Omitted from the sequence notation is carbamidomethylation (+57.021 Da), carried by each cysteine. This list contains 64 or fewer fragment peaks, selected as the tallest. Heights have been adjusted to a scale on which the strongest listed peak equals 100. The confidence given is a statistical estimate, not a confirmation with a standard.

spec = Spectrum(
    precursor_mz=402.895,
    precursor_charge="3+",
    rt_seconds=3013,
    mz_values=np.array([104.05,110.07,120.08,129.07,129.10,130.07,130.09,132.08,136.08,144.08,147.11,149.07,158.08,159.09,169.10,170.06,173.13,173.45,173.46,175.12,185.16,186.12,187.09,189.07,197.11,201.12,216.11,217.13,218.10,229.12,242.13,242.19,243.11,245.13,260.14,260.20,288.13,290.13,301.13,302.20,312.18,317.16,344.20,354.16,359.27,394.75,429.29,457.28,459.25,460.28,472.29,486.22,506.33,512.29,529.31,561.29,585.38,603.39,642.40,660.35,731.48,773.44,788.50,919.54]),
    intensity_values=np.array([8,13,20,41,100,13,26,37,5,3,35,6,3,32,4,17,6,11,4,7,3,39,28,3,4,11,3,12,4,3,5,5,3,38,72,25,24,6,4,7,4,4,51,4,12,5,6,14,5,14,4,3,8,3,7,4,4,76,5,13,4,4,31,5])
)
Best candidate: TWMGKPFVLK (0.99)
Monoisotopic mass: 1205.6631 Da; Matched intensity: 69%; Cleavages seen: 8 of 9; Protein's organism: Sulfurospirillum multivorans; Observed mass: 1205.663 Da; Residues the ladder does not order: T1-W2
Assignments: 129.10 y1-H2O, 603.39 y5, 260.14 a2, 344.20 PFV internal, 186.12 GK internal, 245.13 PF internal, 147.11 y1, 159.09 immonium W, 788.50 y7, 130.09 y1-NH3, 260.20 y2, 288.13 b2, 120.08 immonium F, 460.28 y8++, 457.28 PFVL internal, 359.27 y3, 217.13 PF-CO internal, 104.05 immonium M, 506.33 y4, 302.20 y5++, 919.54 y8, 394.75 y7++, 242.19 y2-H2O, 731.48 y6, 472.29 KPFV internal, 317.16 MGK internal, 189.07 MG internal

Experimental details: Organisms in this study: Sulfurospirillum multivorans and Sulfurospirillum cavolei NBRC 109482. The sample: material: cells; extract: crude extract, short SDS gel cleanup. Digestion enzyme: trypsin. MS instrument: Orbitrap Fusion | fragmentation: HCD.